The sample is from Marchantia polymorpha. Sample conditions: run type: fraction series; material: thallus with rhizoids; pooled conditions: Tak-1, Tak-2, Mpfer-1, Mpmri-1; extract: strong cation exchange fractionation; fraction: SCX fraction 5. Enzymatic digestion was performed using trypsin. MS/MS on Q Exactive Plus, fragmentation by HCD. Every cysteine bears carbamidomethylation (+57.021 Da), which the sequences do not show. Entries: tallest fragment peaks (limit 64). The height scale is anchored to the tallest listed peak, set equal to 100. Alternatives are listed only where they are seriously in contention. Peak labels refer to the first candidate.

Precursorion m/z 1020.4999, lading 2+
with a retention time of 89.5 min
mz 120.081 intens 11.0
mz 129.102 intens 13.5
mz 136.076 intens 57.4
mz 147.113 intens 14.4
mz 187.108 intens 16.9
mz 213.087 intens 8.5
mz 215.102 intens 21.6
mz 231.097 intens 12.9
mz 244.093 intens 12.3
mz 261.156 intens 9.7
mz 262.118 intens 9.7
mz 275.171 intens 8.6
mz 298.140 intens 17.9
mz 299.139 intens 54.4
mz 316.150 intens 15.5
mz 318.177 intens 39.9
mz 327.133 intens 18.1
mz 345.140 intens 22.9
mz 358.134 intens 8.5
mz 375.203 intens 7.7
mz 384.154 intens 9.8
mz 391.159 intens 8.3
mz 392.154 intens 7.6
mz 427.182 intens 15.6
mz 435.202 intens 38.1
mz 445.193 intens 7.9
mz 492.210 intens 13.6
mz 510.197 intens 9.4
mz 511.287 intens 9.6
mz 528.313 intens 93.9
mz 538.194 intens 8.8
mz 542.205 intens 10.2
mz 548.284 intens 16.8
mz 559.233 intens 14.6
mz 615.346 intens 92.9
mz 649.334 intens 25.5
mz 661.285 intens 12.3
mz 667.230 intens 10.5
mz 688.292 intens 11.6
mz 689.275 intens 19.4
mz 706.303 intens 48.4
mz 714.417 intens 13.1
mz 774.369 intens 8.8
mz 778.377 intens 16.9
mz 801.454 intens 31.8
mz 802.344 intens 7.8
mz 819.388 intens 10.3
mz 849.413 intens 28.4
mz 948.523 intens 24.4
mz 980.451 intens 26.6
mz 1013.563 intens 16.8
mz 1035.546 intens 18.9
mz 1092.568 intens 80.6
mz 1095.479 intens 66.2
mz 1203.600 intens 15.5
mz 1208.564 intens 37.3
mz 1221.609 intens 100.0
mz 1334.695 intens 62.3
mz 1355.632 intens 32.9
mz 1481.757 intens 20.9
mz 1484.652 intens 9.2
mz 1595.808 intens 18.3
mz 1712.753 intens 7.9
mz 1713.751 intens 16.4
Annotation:
  120.081 F immonium
  129.102 y1-H2O
  147.113 y1
  187.108 a2
  213.087 internal TE-H2O
  215.102 b2
  231.097 internal TE
  244.093 internal EN
  261.156 y2
  262.118 internal NF
  298.140 b3-H2O
  316.150 b3
  318.177 y3
  345.140 internal TEN
  375.203 internal NFI
  391.159 internal ENF
  427.182 b4-H2O
  445.193 b4
  492.210 internal TENF
  511.287 y5-NH3
  528.313 y5
  542.205 b5-NH3
  559.233 b5
  615.346 y6
  688.292 b6-H2O
  689.275 b6-NH3
  706.303 b6
  714.417 y7
  801.454 y8
  819.388 b7
  948.523 y9
  1035.546 y10
  1092.568 y11
  1203.600 y12-H2O
  1221.609 y12
  1334.695 y13
  1481.757 y14
  1595.808 y15
Call: DVTENFIEGSFSVSPIGNK
ID confidence: 0.99
Modifications: none
Error: +0.2 ppm
Matched intensity: 64%
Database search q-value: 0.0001
Species: Marchantia polymorpha
Observed mass: 2038.985 Da
Stretches of unproven order: D1-V2, P15-I16
Apparently also in the isolation window: YYGGNEFIDMAETLCQK, 2+, precursor 1019.95. Ions: y2 275.171, b2 327.133, b3 384.154, y3 435.202, y4 548.284, y5 649.334, y6 778.377, y7 849.413, y8 980.451, y9 1095.479, y10 1208.564, y11 1355.632, y15 1712.753